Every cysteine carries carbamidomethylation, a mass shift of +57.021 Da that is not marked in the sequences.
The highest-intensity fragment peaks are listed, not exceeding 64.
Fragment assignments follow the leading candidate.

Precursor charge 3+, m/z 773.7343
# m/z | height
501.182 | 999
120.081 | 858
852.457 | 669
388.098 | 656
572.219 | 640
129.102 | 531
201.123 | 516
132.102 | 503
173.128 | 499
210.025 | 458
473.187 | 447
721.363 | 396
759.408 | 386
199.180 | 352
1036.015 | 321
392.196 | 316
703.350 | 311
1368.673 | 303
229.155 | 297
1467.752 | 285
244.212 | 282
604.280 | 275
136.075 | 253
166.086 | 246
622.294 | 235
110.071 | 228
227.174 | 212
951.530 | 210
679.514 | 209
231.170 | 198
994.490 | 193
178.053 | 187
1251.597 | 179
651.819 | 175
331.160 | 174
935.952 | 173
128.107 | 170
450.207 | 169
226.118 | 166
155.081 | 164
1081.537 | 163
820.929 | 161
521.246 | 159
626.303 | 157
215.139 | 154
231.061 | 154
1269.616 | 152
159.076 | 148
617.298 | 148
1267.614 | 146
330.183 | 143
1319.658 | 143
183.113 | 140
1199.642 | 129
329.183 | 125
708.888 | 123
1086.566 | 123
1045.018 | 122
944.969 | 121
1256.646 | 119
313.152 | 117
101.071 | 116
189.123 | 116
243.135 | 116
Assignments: Q immonium at 101.071, H immonium at 110.071, F immonium at 120.081, y1 at 132.102, Y immonium at 136.075, a2 at 173.128, b2-H2O at 183.113, b2 at 201.123, y2 at 231.170, b3-H2O at 330.183, int(PSHQ) at 450.207, int(PSHQA) at 521.246, b5-H2O at 622.294, b11-H2O++ at 626.303, y8 at 852.457, y9 at 951.530, b18++ at 994.490, b19-H2O++ at 1036.015, b19++ at 1045.018, b9 at 1081.537, b11-H2O at 1251.597, b11 at 1269.616, b12 at 1368.673, b13 at 1467.752
Best match: VTFYEDRGITSVVPSHQATVL (confidence 90%)
Chemical formula: C104H163N27O33 | Calculated monoisotopic mass: 2318.1907 Da | Species: Homo sapiens | Measured neutral mass: 2318.181 Da

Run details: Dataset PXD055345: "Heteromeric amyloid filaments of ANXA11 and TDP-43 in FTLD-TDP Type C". Organism(s): Homo sapiens. Conditions of this sample: material: prefrontal cortex, sarkosyl-insoluble filament extract; clinical group: FTLD-TDP type C; extract: sarkosyl-insoluble, chymotrypsin digest; fraction: 1. Proteolysis: chymotrypsin. Which instrument and fragmentation? Q Exactive Plus and HCD.